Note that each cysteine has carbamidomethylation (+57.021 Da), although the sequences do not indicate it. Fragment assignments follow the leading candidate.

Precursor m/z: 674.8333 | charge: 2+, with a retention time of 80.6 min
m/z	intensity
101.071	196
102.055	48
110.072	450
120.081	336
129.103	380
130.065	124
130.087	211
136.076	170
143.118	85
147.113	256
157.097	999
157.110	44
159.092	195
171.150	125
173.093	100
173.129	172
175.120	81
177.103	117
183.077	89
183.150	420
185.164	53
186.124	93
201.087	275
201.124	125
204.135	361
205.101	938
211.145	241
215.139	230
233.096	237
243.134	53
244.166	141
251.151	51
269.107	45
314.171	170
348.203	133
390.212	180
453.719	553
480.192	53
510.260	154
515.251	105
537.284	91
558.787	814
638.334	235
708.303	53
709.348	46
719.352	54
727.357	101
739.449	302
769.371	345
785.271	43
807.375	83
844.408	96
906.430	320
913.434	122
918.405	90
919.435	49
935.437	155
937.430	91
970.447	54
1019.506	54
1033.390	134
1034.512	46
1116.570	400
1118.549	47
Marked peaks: {"imm H": 110.072, "imm F": 120.081, "y1-18": 129.103, "y1-17": 130.087, "y1": 147.113, "imm W": 159.092, "PL-28 internal": 183.150, "y2-18": 186.124, "y2": 204.135, "a2": 205.101, "PL internal": 211.145, "b2": 233.096, "LH internal": 251.151, "HM internal": 269.107, "PLH internal": 348.203, "y3": 390.212, "y7^2": 453.719, "y8^2": 510.260, "y4": 537.284, "y9^2": 558.787, "y5": 638.334, "PLHMTF internal": 727.357, "y6": 769.371, "y7": 906.430, "y8": 1019.506, "y9": 1116.570}
Best candidate: TMPLHMTFWGK (99%)
Mods: none | Precursor mass error: +3.9 ppm | Matched intensity: 60% | Bond coverage: 9 of 10 | Organism: Homo sapiens | Precursor neutral mass: 1347.652 Da

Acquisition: Biological source: Homo sapiens. The fragments were produced by HCD.